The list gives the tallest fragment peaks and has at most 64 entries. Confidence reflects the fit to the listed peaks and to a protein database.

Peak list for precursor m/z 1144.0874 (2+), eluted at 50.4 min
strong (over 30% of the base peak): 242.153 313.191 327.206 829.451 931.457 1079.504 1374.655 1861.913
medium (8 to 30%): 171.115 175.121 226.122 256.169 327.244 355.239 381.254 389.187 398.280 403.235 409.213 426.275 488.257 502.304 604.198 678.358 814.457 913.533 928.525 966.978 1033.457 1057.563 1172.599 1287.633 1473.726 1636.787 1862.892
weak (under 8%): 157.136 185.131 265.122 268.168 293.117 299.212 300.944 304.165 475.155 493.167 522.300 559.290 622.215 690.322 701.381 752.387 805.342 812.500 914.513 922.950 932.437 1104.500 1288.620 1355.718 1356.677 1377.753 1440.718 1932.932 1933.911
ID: VAAIAPQYVSDDEVPTEVVER
Chance of being right: 99%
Precursor mass error: +9.7 ppm; Intensity explained: 72%; Cleavages seen: 16 of 20; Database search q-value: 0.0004; Taxon: Leuconostoc gasicomitatum; Specificity: one end was not made by the enzyme; Residues the ladder does not order: V1-A2, P6-Q7, P15-E17
Marked peaks: y1 175.121; y2 304.165; y3 403.235; y4 502.304; y7 829.451; y8 928.525; y9 1057.563; y10 1172.599; y11 1287.633; y12 1374.655; y13 1473.726; y14 1636.787; y16 1861.913; y16++ 931.457; y17 1932.932; y17++ 966.978; b2 171.115; b3 242.153; b4 355.239; b5 426.275; b8 814.457; b9 913.533; y16-NH3++ 922.950; b14-H2O 1440.718; a4 327.244; a5 398.280; internal AI-CO 157.136; internal AI 185.131; internal PQ 226.122; internal AAI 256.169; internal AAIA 327.206; internal PQY 389.187; internal PQYV 488.257; internal PQYVSD 690.322

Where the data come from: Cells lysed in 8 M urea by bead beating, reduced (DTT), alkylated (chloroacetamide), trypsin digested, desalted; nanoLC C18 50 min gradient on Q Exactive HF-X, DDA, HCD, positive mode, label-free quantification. Sample conditions: material: bacterial cells; medium: meat simulation medium; time: exponential growth phase. Enzymatic digestion was performed using trypsin. Spectra from Q Exactive HF-X, fragmentation method HCD.